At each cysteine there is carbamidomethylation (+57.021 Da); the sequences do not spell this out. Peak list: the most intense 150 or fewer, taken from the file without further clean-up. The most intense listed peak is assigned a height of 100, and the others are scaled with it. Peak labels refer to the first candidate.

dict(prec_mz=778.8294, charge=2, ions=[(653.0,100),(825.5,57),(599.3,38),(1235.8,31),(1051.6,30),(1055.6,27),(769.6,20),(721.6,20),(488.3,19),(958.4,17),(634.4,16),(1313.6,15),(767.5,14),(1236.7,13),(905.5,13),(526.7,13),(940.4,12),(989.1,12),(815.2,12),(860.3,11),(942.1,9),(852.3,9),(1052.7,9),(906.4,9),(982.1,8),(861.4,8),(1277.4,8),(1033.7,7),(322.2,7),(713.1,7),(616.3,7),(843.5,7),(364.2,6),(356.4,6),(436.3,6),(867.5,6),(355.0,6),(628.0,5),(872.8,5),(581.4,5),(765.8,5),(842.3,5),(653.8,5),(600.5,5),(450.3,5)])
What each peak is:
599.3 → y5
825.5 → y7
1051.6 → y9
526.7 → y9++
1235.8 → y11
322.2 → b3
958.4 → b9
1055.6 → b10
1313.6 → b12
356.4 → y3-NH3
581.4 → y5-H2O
1033.7 → y9-H2O
653.0 → y12-H3PO4++
488.3 → b5-H2O
634.4 → b7-H3PO4
860.3 → b9-H3PO4
940.4 → b9-H2O
1052.7 → y9 isotope
1236.7 → y11 isotope
ID: GPS(+79.97)PSPEPEPEEPK
Probability: 95%
Also possible: GPSPS(+79.97)PEPEPEEPK (5%)
Mass error: -0.1 ppm; Matched intensity: 66%; Cleavages seen: 6 of 13; Observed mass: 1555.644 Da

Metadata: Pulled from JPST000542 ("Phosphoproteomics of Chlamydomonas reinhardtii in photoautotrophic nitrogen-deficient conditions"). Phosphopeptide-enriched digests of Chlamydomonas cells analysed by LC-MS/MS on an LTQ Orbitrap. Sample details: organism: Chlamydomonas reinhardtii; material: cells; genotype: tar1-1 mutant; medium: photoautotrophic, nitrogen-deficient, air with 5% CO2. Proteolysis was carried out with trypsin. Data were collected on LTQ Orbitrap. The fragment scans are low resolution (about ±0.5 m/z).